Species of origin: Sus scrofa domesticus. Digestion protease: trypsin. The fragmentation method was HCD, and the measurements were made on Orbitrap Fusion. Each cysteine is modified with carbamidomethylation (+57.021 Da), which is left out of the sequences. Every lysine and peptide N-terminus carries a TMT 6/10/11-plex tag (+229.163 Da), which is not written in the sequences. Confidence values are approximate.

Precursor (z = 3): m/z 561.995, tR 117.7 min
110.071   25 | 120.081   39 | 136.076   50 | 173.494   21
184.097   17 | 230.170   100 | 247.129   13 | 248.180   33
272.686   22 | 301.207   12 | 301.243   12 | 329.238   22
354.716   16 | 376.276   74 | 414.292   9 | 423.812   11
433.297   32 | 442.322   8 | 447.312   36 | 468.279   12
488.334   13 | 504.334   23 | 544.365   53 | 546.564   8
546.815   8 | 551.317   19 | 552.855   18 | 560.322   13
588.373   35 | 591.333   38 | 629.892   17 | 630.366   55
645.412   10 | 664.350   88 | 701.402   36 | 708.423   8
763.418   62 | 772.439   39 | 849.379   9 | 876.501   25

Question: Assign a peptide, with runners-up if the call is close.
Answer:
1. VYGDVIYTPAK	confident, 99%

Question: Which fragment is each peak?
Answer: cleaved tag = 230.170, b4 = 664.350, y1 = 376.276, b5 = 763.418, y3 = 544.365, imm. Y = 136.076, y2 = 447.312, b6 = 876.501, b1 = 329.238, y3^2 = 272.686, a1 = 301.243, y4 = 645.412

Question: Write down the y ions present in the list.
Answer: y1, y2, y3 and y4.

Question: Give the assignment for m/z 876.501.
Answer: What appears at m/z 876.501 is b6, namely the first 6 residues (VYGDVI), charge 1+.

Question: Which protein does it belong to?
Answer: Succinate-semialdehyde dehydrogenase (A0A8D1H8T6), residues 174 to 184; it is shared, with other genes numbering 40.